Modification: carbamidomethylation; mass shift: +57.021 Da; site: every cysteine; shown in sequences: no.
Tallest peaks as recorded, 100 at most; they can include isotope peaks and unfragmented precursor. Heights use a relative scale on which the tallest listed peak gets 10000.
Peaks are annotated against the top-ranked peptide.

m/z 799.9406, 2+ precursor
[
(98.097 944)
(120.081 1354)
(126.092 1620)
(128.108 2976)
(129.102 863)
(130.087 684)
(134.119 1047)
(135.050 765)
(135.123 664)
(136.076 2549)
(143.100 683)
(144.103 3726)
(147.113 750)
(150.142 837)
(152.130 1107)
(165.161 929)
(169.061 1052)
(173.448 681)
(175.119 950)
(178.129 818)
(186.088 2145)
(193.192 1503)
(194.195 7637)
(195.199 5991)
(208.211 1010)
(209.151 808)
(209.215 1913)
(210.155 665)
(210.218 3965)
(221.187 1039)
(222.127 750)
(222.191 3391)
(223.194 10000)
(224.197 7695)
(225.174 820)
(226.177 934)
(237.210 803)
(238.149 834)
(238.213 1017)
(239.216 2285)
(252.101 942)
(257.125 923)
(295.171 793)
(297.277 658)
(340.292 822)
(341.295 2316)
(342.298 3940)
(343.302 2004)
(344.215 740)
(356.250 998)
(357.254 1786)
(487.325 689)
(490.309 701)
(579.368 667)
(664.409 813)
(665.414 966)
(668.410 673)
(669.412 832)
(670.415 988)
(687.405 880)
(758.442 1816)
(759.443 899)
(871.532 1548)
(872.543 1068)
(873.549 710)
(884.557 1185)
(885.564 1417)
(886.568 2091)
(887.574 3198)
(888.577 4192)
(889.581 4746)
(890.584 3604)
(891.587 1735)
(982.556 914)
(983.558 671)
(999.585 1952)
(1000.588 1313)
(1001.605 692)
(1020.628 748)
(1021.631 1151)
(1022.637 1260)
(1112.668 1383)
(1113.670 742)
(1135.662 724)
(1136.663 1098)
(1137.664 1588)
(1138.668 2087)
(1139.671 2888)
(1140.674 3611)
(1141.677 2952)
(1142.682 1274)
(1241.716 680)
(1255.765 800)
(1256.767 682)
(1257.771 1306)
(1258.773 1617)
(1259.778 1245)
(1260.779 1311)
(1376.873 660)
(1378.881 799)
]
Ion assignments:
y(1) +K: 147.113
y(4) +NIL: 487.325
y(6) +AE: 687.405
y(7) +A: 758.442
y(8) +I: 871.532
y(9) +Q: 999.585
y(10) +I: 1112.668
y(11) +E: 1241.716
b(2) +GQ: 186.088
b(3) +A: 257.125
y(1)-H2O: 129.102
y(1)-NH3: 130.087
y(9)-NH3: 982.556
b(2)-NH3: 169.061
y(7) isotope: 759.443
y(8) isotope: 872.543
y(8) 2nd isotope: 873.549
y(9)-NH3 isotope: 983.558
y(9) isotope: 1000.588
y(10) isotope: 1113.670
First choice: GQATEIQIAAENILK, probability 90%
Modifications: none | Theoretical neutral mass: 1597.8675 Da | Precursor error: -0.6 ppm | Intensity explained: 13% | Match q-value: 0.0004

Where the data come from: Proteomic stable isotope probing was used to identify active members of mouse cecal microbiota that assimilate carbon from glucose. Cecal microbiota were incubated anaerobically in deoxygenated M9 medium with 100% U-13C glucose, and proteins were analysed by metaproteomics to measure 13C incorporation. Sample conditions: organism: mouse cecal microbiota; treatment: 100% U-13C glucose labelling; medium: deoxygenated M9 medium with 0.3 g/L sodium thioglycolate; setting: anaerobic incubation. Digestion enzyme: trypsin. Peptides were fragmented with HCD and the spectra were recorded on Orbitrap Fusion Lumos.